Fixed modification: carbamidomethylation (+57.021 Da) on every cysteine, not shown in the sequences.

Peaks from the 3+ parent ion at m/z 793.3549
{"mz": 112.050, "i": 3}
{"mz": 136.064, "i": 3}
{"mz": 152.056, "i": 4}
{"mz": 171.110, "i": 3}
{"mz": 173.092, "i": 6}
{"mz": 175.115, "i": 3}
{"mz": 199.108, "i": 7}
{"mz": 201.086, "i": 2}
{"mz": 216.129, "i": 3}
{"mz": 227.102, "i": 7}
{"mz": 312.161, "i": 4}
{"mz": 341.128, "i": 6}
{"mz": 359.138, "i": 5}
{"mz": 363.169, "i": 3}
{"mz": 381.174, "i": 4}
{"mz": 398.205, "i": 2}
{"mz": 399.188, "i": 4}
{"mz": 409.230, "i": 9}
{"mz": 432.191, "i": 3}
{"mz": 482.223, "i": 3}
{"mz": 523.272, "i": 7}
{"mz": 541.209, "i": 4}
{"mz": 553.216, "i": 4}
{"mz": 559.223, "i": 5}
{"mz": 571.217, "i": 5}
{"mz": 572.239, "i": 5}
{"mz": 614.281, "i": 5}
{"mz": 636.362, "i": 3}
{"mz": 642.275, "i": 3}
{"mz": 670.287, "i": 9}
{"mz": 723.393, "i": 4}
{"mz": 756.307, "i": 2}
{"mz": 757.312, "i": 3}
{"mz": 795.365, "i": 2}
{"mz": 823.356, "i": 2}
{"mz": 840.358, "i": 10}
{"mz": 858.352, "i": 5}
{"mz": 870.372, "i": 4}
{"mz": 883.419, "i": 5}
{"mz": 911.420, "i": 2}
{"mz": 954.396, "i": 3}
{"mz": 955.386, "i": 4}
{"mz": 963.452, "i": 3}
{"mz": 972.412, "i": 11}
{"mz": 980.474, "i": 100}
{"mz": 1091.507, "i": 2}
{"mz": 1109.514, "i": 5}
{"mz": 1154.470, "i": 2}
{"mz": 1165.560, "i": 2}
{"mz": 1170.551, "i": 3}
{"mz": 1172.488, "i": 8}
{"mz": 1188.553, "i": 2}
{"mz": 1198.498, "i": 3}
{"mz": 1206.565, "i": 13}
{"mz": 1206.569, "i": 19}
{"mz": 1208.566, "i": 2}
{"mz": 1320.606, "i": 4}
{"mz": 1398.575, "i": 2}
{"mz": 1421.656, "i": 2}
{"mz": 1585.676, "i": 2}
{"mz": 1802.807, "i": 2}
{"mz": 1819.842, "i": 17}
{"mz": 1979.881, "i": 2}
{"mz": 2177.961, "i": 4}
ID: EAPTCPDVSTNPEPCSLNPHR
Confidence in the match: 0.99
Alternatives: n/a
PTMs: only the fixed ones
Calculated mass: 2377.0427 Da
Intensity explained: 71%
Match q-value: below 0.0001
Taxon: Homo sapiens
Stretches of unproven order: E1-A2, P3-T4, P6-V8, P19-R21
Annotation: 409.230 [y3 +PHR], 523.272 [y4 +N], 636.362 [y5 +L], 723.393 [y6 +S], 883.419 [y7 +C], 980.474 [y8 +P], 1109.514 [y9 +E], 1206.569 [y10 +P], 1320.606 [y11 +N], 1421.656 [y12 +T], 1819.842 [y16], 1979.881 [y17 +C], 2177.961 [y19 +PT], 201.086 [b2 +EA], 399.188 [b4 +PT], 559.223 [b5 +C], 870.372 [b8 +PDV], 1172.488 [b11 +STN], 1398.575 [b13 +PE], 963.452 [y8-NH3], 482.223 [y8-NH3++], 1091.507 [y9-H2O], 1188.553 [y10-H2O], 795.365 [y14-H2O++], 1802.807 [y16-NH3], 381.174 [b4-H2O], 541.209 [b5-H2O], 1154.470 [b11-H2O], 173.092 [a2], 199.108 [internal-PT], 227.102 [internal-PE], 341.128 [internal-PTC-H2O], 359.138 [internal-PTC], 571.217 [internal-PTCPD], 614.281 [internal-PDVSTN], 670.287 [internal-PTCPDV]

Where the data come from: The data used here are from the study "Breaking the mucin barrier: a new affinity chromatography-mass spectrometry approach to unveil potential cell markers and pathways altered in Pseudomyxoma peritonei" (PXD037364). Species in the dataset: Homo sapiens and Trypanosoma cruzi cruzi. The digestion used trypsin. Run on TripleTOF 6600.